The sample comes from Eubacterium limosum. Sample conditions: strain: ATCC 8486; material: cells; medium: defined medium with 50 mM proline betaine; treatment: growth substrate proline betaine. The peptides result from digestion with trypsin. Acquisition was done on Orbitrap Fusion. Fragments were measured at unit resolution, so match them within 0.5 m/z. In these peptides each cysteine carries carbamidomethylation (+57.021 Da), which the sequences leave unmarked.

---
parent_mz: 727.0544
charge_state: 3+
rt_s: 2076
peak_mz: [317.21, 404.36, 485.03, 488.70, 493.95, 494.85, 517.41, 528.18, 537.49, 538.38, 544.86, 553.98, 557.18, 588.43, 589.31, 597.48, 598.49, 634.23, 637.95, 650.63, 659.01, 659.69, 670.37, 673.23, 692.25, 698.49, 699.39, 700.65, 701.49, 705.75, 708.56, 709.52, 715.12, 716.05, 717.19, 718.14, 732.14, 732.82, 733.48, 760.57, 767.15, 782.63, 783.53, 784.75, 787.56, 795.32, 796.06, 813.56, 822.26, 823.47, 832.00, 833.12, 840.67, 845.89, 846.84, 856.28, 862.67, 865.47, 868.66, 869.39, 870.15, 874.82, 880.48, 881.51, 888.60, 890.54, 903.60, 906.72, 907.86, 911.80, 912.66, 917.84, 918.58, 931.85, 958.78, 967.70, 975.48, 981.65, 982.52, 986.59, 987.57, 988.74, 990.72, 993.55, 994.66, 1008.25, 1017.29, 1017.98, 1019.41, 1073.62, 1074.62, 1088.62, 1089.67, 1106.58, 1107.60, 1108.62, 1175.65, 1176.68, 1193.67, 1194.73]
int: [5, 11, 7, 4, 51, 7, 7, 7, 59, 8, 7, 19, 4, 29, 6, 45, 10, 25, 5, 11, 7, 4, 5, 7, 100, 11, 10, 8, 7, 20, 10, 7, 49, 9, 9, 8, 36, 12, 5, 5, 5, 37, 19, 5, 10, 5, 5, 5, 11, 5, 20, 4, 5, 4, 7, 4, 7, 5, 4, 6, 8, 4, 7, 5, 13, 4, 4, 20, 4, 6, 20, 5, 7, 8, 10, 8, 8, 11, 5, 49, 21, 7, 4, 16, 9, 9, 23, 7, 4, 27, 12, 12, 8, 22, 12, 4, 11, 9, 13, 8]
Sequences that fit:
  SGTVSADVYLLSPETAAISAVK, 0.99
Precursor mass error: -0.3 ppm
Bonds covered: 10 of 21
Neutral mass: 2178.141 Da
What each peak is:
404.36	y4
493.95	y10 2+
517.41	y5
537.49	y11 2+
553.98	b11 2+
588.43	y6
589.31	y6 isotope
597.48	b12 2+
650.63	y13 2+
732.14	y14 2+
760.57	y8
787.56	b16-H2O 2+
832.00	b17 2+
880.48	b9
888.60	b18 2+
958.78	b20-H2O 2+ or y19-H2O 2+
967.70	y19 2+ or b20 2+
975.48	b10-H2O
986.59	y10
987.57	y10 isotope
993.55	b10
994.66	b10 isotope
1008.25	b21-H2O 2+
1017.29	b21 2+
1073.62	y11
1074.62	y11 isotope
1088.62	b11-H2O
1089.67	b11-H2O isotope
1106.58	b11
1107.60	b11 isotope
1175.65	b12-H2O
1176.68	b12-H2O isotope
1193.67	b12
1194.73	b12 isotope